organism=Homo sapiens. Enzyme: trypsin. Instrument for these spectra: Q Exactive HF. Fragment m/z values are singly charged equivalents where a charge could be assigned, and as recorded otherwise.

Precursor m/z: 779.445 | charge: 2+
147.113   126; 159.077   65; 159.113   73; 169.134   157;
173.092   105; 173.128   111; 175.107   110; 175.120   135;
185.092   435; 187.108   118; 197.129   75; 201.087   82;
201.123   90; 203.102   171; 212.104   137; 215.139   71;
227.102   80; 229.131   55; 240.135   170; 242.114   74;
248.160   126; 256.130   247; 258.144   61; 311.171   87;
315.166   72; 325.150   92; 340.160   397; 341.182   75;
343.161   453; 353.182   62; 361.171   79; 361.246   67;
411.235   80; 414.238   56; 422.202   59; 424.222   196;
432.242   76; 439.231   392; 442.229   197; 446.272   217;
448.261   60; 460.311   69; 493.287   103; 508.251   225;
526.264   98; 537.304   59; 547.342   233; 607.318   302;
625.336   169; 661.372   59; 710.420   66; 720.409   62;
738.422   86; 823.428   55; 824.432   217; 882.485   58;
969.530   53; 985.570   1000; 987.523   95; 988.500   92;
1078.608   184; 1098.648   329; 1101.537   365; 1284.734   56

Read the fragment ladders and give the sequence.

The precursor ion at m/z 779.445 carries charge 2+, so its neutral mass is 1556.875 Da.

y ladder as read from the C-terminus, with water plus a proton (19.018) as the base:
y1 147.113: +128.095 = K
y2 248.160: +101.047 = T
y3 361.246: +113.086 = L/I
y4 460.311: +99.065 = V
y5 547.342: +87.031 = S
y? 985.570: +438.228 = an open gap
y? 1098.648: +113.078 = L/I
y? 1284.734: +186.086 = a gap (could be W, or S + V, in either order)
How far from the last y ion to MH+? 273.15 = an open gap

Starting from a proton (1.007), the b series reads from the N-terminus:
b2 203.102: +202.095 = a gap (could be A + M, or C + V, or T + T, in either order)
b4 361.171: +158.069 = a gap (could be A + S, or G + T, in either order)

The complement of y 1284.734 lies 71.05 from b 203.102: A
The complement of y 1284.734 lies 87.01 from b 361.171: S
The complement of y 1098.648 lies 99.07 from b 361.171: V

Sequence with mass gaps: [gap 202.095]ASVL[gap 438.228]SVLTK. L stands for leucine or isoleucine, which have the same mass.

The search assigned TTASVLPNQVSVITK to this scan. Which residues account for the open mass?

- TT: calculated 202.095, observed 202.095
- PNQV: calculated 438.223, observed 438.228
Whole peptide: calculated 1556.877 Da, measured 1556.875.

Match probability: 99%
Fragment annotation: 985.57 (y9), 343.16 (b4-H2O), 185.09 (b2-H2O), 340.16 (int PNQ), 439.23 (int PNQV), 1098.65 (y10), 256.13 (b3-H2O), 547.34 (y5), 442.23 (b5-H2O), 203.10 (b2), 240.14 (int ASV-H2O), 212.10 (int PN), 147.11 (y1), 248.16 (y2), 187.11 (int SV), 175.11 (a2), 173.09 (int TA), 493.29 (y9²⁺), 526.26 (int PNQVS), 361.17 (b4), 197.13 (int IT-H2O), 159.11 (int SV-CO), 315.17 (int QVS), 215.14 (int IT), 460.31 (y4), 361.25 (y3), 159.08 (int AS), 720.41 (y14-NH3²⁺), 258.14 (int ASV), 1284.73 (y12)